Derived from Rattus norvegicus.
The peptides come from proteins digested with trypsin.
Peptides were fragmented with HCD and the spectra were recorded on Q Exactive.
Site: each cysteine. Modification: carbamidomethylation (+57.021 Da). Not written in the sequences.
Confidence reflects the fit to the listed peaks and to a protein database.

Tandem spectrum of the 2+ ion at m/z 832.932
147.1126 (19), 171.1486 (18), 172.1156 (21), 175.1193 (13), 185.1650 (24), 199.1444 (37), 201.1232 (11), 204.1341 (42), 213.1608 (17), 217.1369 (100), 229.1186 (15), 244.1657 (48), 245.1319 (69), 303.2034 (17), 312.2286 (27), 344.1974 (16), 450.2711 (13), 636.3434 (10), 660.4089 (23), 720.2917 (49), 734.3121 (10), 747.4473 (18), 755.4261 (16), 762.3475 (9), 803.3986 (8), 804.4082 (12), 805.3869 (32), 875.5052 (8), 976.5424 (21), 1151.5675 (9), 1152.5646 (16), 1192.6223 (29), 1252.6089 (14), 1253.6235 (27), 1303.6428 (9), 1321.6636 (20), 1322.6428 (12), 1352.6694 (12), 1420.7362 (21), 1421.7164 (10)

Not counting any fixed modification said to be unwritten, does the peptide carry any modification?
No, nothing to report.

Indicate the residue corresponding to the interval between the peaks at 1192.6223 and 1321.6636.
The spacing comes out at 129.0413. That corresponds to glutamate (E), residue mass 129.0426.

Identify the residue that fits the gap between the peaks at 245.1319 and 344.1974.
The match is valine (V): gap 99.0655, residue mass 99.0684.

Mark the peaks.
y1 = 147.1126 | y2 = 204.1341 | y3 = 303.2034 | y4 = 450.2711 | y6 = 660.4089 | y7 = 747.4473 | y8 = 875.5052 | y9 = 976.5424 | y11 = 1192.6223 | y12 = 1321.6636 | y13 = 1420.7362 | b2 = 245.1319 | b3 = 344.1974 | y12-18 = 1303.6428 | a2 = 217.1369 | internal IV-28 = 185.1650 | internal VE-28 = 201.1232 | internal IV = 213.1608 | internal VE = 229.1186

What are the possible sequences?
1) MIVESETQSPLFVGK: 99%

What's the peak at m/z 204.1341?
m/z 204.1341 is identified as y2, representing the last 2 residues (GK), charge 1+.

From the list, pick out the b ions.
b2 and b3.